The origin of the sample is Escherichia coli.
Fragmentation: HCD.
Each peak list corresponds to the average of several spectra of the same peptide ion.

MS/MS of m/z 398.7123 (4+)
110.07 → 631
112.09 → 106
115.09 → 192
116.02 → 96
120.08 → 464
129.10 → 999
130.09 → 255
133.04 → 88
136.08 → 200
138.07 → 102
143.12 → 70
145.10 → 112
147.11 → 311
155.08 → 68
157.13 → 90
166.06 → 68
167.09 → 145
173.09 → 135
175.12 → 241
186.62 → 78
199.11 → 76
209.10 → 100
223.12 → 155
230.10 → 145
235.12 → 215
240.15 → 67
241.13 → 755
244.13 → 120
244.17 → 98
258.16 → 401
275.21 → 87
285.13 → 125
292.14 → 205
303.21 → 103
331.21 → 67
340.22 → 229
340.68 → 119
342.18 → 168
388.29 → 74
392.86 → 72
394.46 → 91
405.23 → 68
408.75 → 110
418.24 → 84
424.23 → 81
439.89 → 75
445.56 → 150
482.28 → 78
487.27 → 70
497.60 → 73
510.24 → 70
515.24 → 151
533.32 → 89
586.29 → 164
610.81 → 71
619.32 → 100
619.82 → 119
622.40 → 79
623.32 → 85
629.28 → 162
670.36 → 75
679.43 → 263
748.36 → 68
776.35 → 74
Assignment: TRPC[Carbamidomethyl]NFHPH[Carbamidomethyl]LKK, fairly high
Mods: carbamidomethylation on C4 and carbamidomethylation on H9 | Formula: C70H110N24O17S | Calculated monoisotopic mass: 1590.8201 Da | Intensity explained: 65% | Organism: Escherichia coli | Order taken from the database: P8-H9
Matched peaks:
129.10 y1-H2O
241.13 b2-NH3
110.07 imm. H
120.08 imm. F
258.16 b2
147.11 y1
679.43 y5
130.09 y1-NH3
340.22 y5++
235.12 int HP
292.14 int PH[Carbamidomethyl]
629.28 b5
515.24 b4
445.56 y10+++
285.13 int FH
619.82 y9++ isotope
408.75 y6++
112.09 imm. R-NH3
619.32 y9++
394.46 precursor-NH3++++
533.32 int PH[Carbamidomethyl]LK
133.04 imm. C(cam)
275.21 y2
482.28 y7++
776.35 b6
388.29 y3
497.60 y11+++
610.81 y9-NH3++
405.23 int PH[Carbamidomethyl]L
748.36 a6
240.15 b2-H2O